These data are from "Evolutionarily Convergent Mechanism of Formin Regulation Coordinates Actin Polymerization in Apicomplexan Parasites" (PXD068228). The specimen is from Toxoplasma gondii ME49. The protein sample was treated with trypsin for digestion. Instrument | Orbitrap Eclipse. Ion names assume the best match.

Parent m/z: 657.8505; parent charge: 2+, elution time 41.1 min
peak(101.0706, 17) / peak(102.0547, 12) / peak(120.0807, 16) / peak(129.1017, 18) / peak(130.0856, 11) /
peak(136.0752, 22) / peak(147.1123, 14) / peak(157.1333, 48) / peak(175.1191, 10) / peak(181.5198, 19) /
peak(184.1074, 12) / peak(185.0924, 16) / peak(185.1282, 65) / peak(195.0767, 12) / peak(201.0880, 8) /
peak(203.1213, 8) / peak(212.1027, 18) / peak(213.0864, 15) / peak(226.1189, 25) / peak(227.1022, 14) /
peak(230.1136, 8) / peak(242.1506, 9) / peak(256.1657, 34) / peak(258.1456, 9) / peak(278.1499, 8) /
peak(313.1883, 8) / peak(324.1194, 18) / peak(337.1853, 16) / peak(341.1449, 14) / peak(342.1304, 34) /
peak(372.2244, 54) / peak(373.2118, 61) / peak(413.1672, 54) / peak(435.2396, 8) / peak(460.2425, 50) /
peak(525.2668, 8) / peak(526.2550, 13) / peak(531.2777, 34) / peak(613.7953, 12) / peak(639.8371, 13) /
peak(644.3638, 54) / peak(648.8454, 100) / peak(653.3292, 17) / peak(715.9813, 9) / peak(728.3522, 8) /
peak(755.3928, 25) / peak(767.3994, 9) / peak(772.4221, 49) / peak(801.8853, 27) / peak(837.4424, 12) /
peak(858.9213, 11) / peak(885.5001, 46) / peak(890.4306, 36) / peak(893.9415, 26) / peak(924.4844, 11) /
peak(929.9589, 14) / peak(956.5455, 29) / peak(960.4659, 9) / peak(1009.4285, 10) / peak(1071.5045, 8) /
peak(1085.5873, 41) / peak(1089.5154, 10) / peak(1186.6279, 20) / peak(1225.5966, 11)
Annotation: 147.1123: y(1), 373.2118: y(3), 460.2425: y(4), 531.2777: y(5), 644.3638: y(6), 772.4221: y(7), 885.5001: y(8), 956.5455: y(9), 1085.5873: y(10), 1186.6279: y(11), 230.1136: b(2), 129.1017: y(1)-H2O, 130.0856: y(1)-NH3, 258.1456: y(2)-H2O, 755.3928: y(7)-NH3, 212.1027: b(2)-H2O, 213.0864: b(2)-NH3, 341.1449: b(3)-H2O, 342.1304: b(3)-NH3, 413.1672: b(4)-NH3, 525.2668: b(5)-H2O, 526.2550: b(5)-NH3, 653.3292: b(6)-H2O, 767.3994: b(7)-NH3, 837.4424: b(8)-H2O, 924.4844: b(9)-H2O, 101.0706: a(1), 648.8454: p-H2O(2+), 157.1333: int. AL-CO, 185.0924: int. SP, 185.1282: int. AL, 201.0880: int. EA, 227.1022: int. PE, 242.1506: int. LQ, 313.1883: int. ALQ, 102.0547: E immonium
Matches:
1) QTEALQLASPEK - high
PTMs: none
Molecular formula: C56H95N15O21
Calculated monoisotopic mass: 1313.6827 Da
Explained intensity: 68%
Bond coverage: 10 of 11
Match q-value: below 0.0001
Observed mass: 1313.686 Da
Stretches of unproven order: P10-E11